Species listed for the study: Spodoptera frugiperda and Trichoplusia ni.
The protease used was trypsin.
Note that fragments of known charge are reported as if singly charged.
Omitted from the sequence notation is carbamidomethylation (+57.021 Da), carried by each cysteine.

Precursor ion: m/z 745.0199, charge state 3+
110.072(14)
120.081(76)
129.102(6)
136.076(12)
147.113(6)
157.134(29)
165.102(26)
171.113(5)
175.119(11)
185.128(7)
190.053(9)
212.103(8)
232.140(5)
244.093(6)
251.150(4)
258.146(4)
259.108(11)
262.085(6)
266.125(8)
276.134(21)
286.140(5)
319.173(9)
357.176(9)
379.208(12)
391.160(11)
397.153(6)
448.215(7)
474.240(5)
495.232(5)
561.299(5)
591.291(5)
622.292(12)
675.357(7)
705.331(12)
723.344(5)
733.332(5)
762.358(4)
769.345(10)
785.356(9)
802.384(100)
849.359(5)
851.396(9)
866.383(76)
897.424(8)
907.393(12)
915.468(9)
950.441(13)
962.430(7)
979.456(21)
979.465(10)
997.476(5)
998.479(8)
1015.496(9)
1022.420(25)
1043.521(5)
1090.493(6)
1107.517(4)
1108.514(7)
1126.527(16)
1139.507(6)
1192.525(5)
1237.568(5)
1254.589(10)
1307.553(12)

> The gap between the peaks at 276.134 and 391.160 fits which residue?
The residue matching the gap of 115.026 is aspartate (D), residue mass 115.027.

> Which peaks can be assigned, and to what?
ion	m/z
y1	175.119
y2	232.140
y3	379.208
y7	866.383
y8	979.465
y9	1107.517
b2	276.134
b3	391.160
b7	897.424
b8	998.479
b9	1126.527
b10	1254.589
y5-CH4SO	591.291
y6-CH4SO	705.331
y7-CH4SO	802.384
y7-NH3	849.359
y8-CH4SO	915.468
y8-NH3	962.430
y9-CH4SO	1043.521
y9-NH3	1090.493
b2-NH3	259.108
b9-H2O	1108.514
b10-NH3	1237.568
internal-PN	212.103
internal-QD	244.093
internal-NM(+15.99)	262.085
internal-QH	266.125
internal-QDL	357.176
internal-QHQT	495.232
imm. H	110.072
imm. F	120.081

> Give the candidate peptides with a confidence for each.
FQDLQHQTQQLPNM(+15.99)EFGR
Match confidence: high, 99%

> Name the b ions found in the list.
b2, b3, b7, b8, b9 and b10.